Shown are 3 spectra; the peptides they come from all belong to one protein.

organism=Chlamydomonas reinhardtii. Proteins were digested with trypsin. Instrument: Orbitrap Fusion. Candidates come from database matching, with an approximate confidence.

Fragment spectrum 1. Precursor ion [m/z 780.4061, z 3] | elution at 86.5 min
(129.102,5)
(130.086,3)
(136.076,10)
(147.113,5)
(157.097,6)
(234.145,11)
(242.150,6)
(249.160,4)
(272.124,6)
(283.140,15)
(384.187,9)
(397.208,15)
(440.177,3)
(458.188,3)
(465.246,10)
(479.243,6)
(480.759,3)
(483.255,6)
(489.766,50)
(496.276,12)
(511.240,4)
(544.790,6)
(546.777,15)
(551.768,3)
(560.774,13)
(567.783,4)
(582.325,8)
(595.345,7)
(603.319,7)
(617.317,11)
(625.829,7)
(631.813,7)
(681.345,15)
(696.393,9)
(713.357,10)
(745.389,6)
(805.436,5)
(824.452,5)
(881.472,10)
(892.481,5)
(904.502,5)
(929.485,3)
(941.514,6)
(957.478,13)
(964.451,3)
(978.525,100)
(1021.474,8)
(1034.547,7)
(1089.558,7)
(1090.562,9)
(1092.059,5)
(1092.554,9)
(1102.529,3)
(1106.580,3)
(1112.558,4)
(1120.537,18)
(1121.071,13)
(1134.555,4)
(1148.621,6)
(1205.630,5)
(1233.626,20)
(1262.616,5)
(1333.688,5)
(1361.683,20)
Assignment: VGDGEVRPFYLQPGQTVVYSK, 99%
Assignments:
a2	129.10
y1-NH3	130.09
immonium Y	136.08
y1	147.11
b2	157.10
y2	234.15
internal-LQ	242.15
b3	272.12
internal-QPG	283.14
internal-PGQT	384.19
y3	397.21
b5-H2O	440.18
b5	458.19
b9^2+	479.24
y9-H2O^2+	480.76
internal-PGQTV	483.26
y9^2+	489.77
y4	496.28
y10-H2O^2+	544.79
b10-H2O^2+	551.77
b10^2+	560.77
internal-PGQTVV	582.33
y5	595.35
b11^2+	617.32
b12^2+	681.35
y6	696.39
b7	713.36
y7	824.45
y8	881.47
a9	929.49
y16^2+	941.51
b9	957.48
y9	978.53
y18^2+	1034.55
y10-NH3	1089.56
y10-NH3 M+1	1090.56
y19^2+	1092.06
a10	1092.55
b10-H2O	1102.53
y10	1106.58
b10	1120.54
a11	1205.63
b11	1233.63
a12	1333.69
b12	1361.68

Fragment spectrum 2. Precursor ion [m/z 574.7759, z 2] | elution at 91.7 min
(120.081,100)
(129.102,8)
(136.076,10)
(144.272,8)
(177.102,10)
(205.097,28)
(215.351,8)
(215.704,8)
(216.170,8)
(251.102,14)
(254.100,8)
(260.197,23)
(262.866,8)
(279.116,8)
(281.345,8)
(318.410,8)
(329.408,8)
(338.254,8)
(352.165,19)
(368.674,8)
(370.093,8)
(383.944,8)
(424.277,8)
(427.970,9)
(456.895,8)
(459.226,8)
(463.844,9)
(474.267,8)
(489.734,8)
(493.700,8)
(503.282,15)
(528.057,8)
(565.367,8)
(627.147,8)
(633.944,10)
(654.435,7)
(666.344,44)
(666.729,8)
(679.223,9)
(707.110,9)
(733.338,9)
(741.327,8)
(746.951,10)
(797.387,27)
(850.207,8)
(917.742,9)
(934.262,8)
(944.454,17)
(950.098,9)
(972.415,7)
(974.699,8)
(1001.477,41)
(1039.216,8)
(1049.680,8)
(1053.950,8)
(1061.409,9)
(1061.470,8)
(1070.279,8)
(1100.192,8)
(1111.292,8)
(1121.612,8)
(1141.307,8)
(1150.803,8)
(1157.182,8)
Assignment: FGFMYQDLK, 99%
Assignments:
immonium F	120.08
y1-H2O	129.10
immonium Y	136.08
a2	177.10
b2	205.10
y2	260.20
internal-FM	279.12
b3	352.17
y4	503.28
y5	666.34
y6	797.39
y7	944.45
y8	1001.48

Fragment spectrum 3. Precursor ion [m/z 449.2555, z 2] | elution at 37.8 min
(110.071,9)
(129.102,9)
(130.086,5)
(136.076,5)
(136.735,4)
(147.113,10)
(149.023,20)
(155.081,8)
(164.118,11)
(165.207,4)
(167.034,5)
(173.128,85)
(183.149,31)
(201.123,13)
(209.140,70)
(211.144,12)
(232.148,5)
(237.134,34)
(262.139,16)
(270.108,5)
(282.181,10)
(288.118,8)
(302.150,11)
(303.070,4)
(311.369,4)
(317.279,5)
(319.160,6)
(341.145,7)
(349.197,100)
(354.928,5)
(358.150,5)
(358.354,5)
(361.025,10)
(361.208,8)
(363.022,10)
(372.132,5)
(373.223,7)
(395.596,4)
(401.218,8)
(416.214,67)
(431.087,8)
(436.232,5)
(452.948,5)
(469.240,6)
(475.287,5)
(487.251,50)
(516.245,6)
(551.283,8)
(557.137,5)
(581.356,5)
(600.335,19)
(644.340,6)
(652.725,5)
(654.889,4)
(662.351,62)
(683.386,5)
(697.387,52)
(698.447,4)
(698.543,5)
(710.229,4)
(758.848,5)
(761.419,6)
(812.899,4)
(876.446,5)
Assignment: TVPLAPGDK, 99%
Assignments:
y1-H2O	129.10
y1-NH3	130.09
y1	147.11
internal-PG	155.08
a2	173.13
internal-PL-CO	183.15
b2	201.12
internal-PL	211.14
y2	262.14
internal-PGD	270.11
internal-PLA	282.18
y3	319.16
internal-APGD	341.15
y7^2+	349.20
y4	416.21
y5-H2O	469.24
y5	487.25
internal-PLAPGD	551.28
y6	600.34
y7	697.39

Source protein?
20 kDa chaperonin, chloroplastic (CHLRE_12g505850v5, A8IJY7).

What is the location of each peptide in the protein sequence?
VGDGEVRPFYLQPGQTVVYSK (83-103), FGFMYQDLK (104-112), TVPLAPGDK (199-207).

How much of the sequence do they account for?
39 of 238 residues covered (16%).